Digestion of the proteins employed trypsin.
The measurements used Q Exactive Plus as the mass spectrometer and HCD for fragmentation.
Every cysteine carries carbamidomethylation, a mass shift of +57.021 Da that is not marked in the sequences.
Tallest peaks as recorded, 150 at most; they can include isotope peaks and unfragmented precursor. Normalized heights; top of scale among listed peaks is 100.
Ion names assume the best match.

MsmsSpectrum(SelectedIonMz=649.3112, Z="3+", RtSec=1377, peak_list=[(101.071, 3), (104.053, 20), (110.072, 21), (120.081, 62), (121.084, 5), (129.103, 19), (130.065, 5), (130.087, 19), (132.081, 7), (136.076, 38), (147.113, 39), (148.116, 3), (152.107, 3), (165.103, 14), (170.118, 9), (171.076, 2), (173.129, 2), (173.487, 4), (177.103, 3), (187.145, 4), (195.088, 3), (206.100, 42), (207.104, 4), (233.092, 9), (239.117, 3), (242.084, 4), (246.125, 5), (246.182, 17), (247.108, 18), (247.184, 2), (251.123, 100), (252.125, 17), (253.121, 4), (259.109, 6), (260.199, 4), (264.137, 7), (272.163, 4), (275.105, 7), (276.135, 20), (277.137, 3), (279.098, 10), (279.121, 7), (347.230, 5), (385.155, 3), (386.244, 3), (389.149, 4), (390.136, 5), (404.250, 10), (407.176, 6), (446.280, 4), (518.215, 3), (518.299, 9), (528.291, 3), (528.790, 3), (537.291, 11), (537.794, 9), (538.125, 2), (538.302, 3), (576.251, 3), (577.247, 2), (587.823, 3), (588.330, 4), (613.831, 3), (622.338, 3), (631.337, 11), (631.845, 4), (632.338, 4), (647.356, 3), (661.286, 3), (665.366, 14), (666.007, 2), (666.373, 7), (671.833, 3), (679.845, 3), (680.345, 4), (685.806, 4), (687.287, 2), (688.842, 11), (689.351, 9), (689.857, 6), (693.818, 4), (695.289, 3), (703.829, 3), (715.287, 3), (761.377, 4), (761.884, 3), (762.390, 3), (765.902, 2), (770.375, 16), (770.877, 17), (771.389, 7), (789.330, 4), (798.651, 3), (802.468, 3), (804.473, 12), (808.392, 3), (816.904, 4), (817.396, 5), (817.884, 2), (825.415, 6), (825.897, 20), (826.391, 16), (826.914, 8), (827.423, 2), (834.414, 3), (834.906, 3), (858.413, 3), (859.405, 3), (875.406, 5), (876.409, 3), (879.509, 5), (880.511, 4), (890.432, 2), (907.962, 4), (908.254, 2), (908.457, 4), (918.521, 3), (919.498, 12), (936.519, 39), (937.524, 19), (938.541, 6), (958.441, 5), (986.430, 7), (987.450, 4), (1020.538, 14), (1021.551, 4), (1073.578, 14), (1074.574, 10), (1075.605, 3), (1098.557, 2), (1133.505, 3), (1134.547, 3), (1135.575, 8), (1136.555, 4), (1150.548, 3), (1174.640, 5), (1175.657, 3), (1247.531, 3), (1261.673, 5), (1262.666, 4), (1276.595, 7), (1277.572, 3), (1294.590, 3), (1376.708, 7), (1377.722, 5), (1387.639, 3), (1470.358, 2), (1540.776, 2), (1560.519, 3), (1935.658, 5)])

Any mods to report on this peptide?
Yes, modified as follows: hydroxyisobutyrylation on K10.

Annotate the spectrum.
y1+ +K 147.113
y2+ +V 246.182
y3+ +T 347.230
y4+ +G 404.250
y5+ +N 518.299
y6+ +F 665.366
y7+ +K(+86.04) 879.509
y8+ +G 936.519
y9+ +H 1073.578
y9++ 537.291
y10+ +T 1174.640
y10++ 587.823
y11+ +S 1261.673
y11++ 631.337
y12+ +D 1376.708
y12++ 688.842
y13++ +Y 770.375
y14++ +Q 834.414
y15++ +F 907.962
b2+ +MF 279.121
b3+ +Q 407.176
y1-H2O+ 129.103
y1-NH3+ 130.087
y4-H2O+ 386.244
y6-H2O+ 647.356
y8-H2O+ 918.521
y8-NH3+ 919.498
y9-H2O++ 528.291
y11-H2O++ 622.338
y12-H2O++ 679.845
y12-NH3++ 680.345
y13-H2O++ 761.377
y14-H2O++ 825.415
y14-NH3++ 825.897
a2+ 251.123
HG internal 195.088
TH internal 239.117
GK(+86.04) internal 272.163
FQ internal 276.135
YD internal 279.098
Q immonium 101.071
M immonium 104.053
H immonium 110.072
F immonium 120.081
Y immonium 136.076
F immonium M+1 121.084
y1+ M+1 148.116
y2+ M+1 247.184
a2+ M+1 252.125
FQ internal M+1 277.137
y9-H2O++ M+1 528.790
y9++ M+1 537.794
y10++ M+1 588.330
y6+ M+1 666.373
y13-H2O++ M+1 761.884
y13-H2O++ M+2 762.390
y13++ M+1 770.877
y7+ M+1 880.511
y15++ M+1 908.457
y8+ M+1 937.524
y9+ M+1 1074.574
y11+ M+1 1262.666
y12+ M+1 1377.722

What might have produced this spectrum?
* MFQYDSTHGK(+86.04)FNGTVK, probability 90%

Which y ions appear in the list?
y1, y2, y3, y4, y5, y6, y7, y8, y9, y10, y11, y12, y13, y14 and y15.

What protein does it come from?
Glyceraldehyde-3-phosphate dehydrogenase (Gapdh, P16858), residues 44 to 59; number of other genes with the same peptide: 2.